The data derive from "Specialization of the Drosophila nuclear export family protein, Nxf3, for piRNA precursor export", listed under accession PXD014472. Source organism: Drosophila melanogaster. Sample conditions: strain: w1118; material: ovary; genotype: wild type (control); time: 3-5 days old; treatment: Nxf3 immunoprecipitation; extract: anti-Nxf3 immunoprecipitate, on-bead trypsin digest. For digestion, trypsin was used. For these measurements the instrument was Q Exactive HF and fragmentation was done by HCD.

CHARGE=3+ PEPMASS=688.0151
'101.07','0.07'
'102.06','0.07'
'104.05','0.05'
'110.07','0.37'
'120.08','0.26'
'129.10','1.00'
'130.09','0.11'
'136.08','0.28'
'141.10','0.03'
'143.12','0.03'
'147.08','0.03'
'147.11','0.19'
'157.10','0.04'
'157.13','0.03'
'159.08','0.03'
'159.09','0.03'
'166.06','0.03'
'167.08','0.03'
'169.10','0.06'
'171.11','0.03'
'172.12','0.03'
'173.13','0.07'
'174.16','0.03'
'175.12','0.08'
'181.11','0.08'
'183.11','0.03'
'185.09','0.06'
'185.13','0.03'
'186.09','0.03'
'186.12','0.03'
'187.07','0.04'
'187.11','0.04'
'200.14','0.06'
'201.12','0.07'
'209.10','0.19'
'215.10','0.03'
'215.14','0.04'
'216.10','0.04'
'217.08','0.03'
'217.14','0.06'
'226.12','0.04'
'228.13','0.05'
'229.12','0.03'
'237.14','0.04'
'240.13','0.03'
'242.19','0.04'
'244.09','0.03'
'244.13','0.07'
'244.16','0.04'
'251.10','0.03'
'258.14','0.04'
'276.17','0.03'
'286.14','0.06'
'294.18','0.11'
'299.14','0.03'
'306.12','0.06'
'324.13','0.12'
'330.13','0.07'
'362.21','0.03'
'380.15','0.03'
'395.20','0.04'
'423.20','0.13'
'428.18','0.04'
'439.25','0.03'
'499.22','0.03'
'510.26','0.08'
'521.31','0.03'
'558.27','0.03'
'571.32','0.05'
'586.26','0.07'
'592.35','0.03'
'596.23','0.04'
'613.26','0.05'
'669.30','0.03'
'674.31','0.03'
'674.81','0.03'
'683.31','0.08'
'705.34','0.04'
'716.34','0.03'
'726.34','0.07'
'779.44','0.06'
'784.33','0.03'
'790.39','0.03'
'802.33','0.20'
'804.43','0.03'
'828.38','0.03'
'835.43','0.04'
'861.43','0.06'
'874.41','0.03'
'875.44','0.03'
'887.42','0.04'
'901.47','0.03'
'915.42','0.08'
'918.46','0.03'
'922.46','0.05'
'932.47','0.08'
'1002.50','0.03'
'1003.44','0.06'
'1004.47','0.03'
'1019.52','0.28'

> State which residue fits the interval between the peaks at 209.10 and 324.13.
Subtraction gives 115.03, which matches the residue mass of aspartate (D) (115.03).

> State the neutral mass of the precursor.
The calculation (m/z − 1.00728) × 3 returns 2061.023 Da.

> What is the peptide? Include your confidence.
1) HADVYTDLKPSNEANIFK - 99%

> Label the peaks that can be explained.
{"102.06": "imm(E)", "110.07": "imm(H)", "120.08": "imm(F)", "129.10": "y1-H2O", "130.09": "y1-NH3", "136.08": "imm(Y)", "147.11": "y1", "157.10": "int. PS-CO", "159.08": "int. AD-CO", "167.08": "int. PS-H2O", "181.11": "a2", "185.09": "int. PS", "186.09": "int. AN", "187.07": "int. AD", "200.14": "int. NI-CO", "201.12": "int. DL-CO", "209.10": "b2", "216.10": "int. NE-CO", "217.08": "int. TD", "228.13": "int. NI", "229.12": "int. DL", "242.19": "int. LK", "244.09": "int. NE", "276.17": "y2-H2O", "286.14": "int. ADV", "294.18": "y2", "299.14": "int. PSN", "306.12": "b3-H2O", "324.13": "b3", "380.15": "int. YTD", "395.20": "a4", "423.20": "b4", "428.18": "int. PSNE", "499.22": "int. PSNEA", "510.26": "y9++", "521.31": "y4", "558.27": "a5", "586.26": "b5", "592.35": "y5", "613.26": "int. PSNEAN", "669.30": "b6-H2O", "784.33": "b7-H2O", "802.33": "b7", "828.38": "b15++", "835.43": "y7", "861.43": "y15-NH3++", "887.42": "a8", "915.42": "b8", "918.46": "y16-H2O++", "922.46": "y8", "1002.50": "y9-NH3", "1019.52": "y9"}
Likely co-fragmented peptide: VDDLAAELDASQK, charge 2, m/z 687.84; its peaks: b2 215.10, b3 330.13, y3 362.21, y7 790.39, y9 932.47